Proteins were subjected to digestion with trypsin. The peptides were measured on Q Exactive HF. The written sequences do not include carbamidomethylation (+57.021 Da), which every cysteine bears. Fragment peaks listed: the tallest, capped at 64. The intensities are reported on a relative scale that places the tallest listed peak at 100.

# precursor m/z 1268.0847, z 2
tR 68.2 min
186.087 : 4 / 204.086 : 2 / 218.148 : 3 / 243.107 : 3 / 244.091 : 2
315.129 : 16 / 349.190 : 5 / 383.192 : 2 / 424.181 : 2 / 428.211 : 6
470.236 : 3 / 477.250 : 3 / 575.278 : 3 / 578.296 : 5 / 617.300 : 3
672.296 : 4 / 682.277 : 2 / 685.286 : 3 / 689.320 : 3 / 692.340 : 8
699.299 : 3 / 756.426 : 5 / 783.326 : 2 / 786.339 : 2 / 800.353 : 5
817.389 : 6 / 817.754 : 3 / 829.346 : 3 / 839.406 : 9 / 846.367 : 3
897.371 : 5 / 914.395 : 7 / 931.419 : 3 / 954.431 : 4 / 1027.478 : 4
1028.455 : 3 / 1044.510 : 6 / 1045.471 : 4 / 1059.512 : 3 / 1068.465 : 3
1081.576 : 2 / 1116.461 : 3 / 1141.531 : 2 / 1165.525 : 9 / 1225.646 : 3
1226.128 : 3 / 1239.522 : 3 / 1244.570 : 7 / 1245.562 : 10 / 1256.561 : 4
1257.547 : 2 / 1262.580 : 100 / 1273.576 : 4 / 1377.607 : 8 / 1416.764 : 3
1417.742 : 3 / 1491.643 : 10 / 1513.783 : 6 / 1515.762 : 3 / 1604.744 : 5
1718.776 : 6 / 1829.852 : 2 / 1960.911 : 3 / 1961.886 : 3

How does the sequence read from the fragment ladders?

The neutral mass calculated from the precursor m/z 1268.0847 and charge 2+ is 2534.155 Da.

Take water plus a proton (19.018) as the start and read the y series from the C-terminus:
y2 218.148: +199.130 = a gap consistent with A + K
y3 349.190: +131.042 = M
y4 477.250: +128.060 = Q
y5 578.296: +101.046 = T
y6 692.340: +114.044 = N
y7 839.406: +147.066 = F
y8 954.431: +115.025 = D
y9 1068.465: +114.034 = N
y10 1165.525: +97.060 = P
y11 1262.580: +97.055 = P
y12 1377.607: +115.027 = D
y13 1491.643: +114.036 = N
y14 1604.744: +113.101 = L/I
y15 1718.776: +114.032 = N
From the last y ion to the whole peptide (MH+): 816.39 = an unresolved gap

b-ion ladder, read starting at the N-terminus, from a single proton (1.007):
b2 186.087: +185.080 = a gap consistent with A + N, or G + Q
b3 315.129: +129.042 = E
b4 428.211: +113.082 = L/I
b5 575.278: +147.067 = F
b6 689.320: +114.042 = N
b7 817.389: +128.069 = Q
b8 931.419: +114.030 = N
b9 1044.510: +113.091 = L/I
b11 1273.576: +229.066 = a gap consistent with D + N

Result: <185.080>ELFNQNLNDPPNDFNTQM<199.130>, incomplete where a mass is shown. Read L as L or I.

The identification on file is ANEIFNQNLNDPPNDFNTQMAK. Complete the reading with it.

AN accounts for the 185.080 gap (calc. 185.080).
AK accounts for the 199.130 gap (calc. 199.132).
Calculated mass 2534.150 Da; observed 2534.155 Da.

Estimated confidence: 99%
Peak assignments: 1262.580: y11 | 315.129: b3 | 1245.562: y11-NH3 | 1491.643: y13 | 1165.525: y10 | 839.406: y7 | 1377.607: y12 | 692.340: y6 | 914.395: b8-NH3 | 1244.570: y11-H2O | 1718.776: y15 | 817.389: b7 | 428.211: b4 | 1044.510: b9 | 578.296: y5 | 349.190: y3 | 1604.744: y14 | 800.353: b7-NH3 | 1045.471: y18-H2O++ | 1027.478: b9-NH3 | 186.087: b2 | 954.431: y8 | 672.296: b6-NH3 | 1256.561: b11-NH3 | 1273.576: b11 | 218.148: y2 | 243.107: int. NQ | 575.278: b5 | 931.419: b8 | 1068.465: y9 | 477.250: y4 | 470.236: int. NQNL | 1960.911: y17 | 689.320: b6 | 424.181: int. NDPP | 244.091: int. NE | 1141.531: b10-NH3